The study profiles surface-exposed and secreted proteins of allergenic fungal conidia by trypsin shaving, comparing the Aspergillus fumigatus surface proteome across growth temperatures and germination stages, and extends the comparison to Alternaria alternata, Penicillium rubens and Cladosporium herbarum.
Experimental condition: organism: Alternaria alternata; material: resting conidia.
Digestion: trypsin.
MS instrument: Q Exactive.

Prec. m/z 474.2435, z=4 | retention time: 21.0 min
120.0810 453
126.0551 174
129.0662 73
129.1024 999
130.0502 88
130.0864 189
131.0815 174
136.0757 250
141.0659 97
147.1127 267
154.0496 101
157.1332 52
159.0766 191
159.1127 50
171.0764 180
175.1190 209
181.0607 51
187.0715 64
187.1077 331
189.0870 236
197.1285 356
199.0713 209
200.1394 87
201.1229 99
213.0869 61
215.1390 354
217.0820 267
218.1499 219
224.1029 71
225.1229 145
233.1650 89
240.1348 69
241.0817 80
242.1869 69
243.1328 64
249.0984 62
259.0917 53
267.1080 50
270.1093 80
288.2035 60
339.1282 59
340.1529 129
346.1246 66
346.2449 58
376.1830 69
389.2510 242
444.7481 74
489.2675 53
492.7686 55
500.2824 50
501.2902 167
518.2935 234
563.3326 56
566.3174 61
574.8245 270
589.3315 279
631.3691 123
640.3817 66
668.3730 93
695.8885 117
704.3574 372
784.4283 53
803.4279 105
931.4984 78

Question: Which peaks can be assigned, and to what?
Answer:
  147.1127 y_1 +K
  218.1499 y_2 +A
  346.2449 y_3 +K
  444.7481 y_7 2+
  501.2902 y_8 2+ +I
  574.8245 y_9 2+ +F
  631.3691 y_10 2+ +L
  695.8885 y_11 2+ +E
  217.0820 b_2 +ES
  129.1024 y_1-H2O
  130.0864 y_1-NH3
  200.1394 y_2-H2O
  201.1229 y_2-NH3
  566.3174 y_9-NH3 2+
  199.0713 b_2-H2O
  270.1093 b_3-H2O
  189.0870 a_2
  346.1246 internal SEE
  120.0810 imm F

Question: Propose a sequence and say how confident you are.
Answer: ESASEELFIRQEEKAK (99%)

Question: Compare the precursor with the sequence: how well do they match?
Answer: Calculation gives m/z 474.2443, hence an error of -1.6 ppm.